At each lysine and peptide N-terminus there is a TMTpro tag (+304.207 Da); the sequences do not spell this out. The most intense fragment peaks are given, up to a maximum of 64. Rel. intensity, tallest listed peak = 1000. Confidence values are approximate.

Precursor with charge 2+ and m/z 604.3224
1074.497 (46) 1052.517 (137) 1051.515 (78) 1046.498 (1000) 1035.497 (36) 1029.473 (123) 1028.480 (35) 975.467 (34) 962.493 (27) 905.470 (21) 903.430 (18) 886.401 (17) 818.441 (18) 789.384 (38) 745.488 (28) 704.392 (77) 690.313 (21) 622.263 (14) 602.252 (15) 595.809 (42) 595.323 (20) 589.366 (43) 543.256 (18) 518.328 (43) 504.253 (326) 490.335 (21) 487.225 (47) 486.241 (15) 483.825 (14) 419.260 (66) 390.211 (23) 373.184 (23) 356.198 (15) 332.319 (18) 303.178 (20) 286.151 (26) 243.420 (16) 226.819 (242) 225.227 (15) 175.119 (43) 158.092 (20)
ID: NVADNSGAR
Confidence: high, 99%
Alternative assignments: nothing close
Modifications: only the fixed ones
Monoisotopic mass: 1206.6278 Da
Mass error: +2.1 ppm
Matched intensity: 34%
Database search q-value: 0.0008
Stretches of unproven order: none
Fragment matches:
- 158.092: y1-NH3
- 175.119: y1
- 286.151: y3-NH3
- 303.178: y3
- 373.184: y4-NH3
- 390.211: y4
- 419.260: b1
- 486.241: y5-H2O
- 487.225: y5-NH3
- 490.335: a2
- 504.253: y5
- 518.328: b2
- 589.366: b3
- 595.323: prec-H2O++
- 595.809: prec-NH3++
- 602.252: y6-NH3
- 690.313: y7
- 704.392: b4
- 789.384: y8
- 818.441: b5
- 905.470: b6
- 962.493: b7

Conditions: Proteolysis: trypsin. The instrument in this experiment was Orbitrap Fusion Lumos.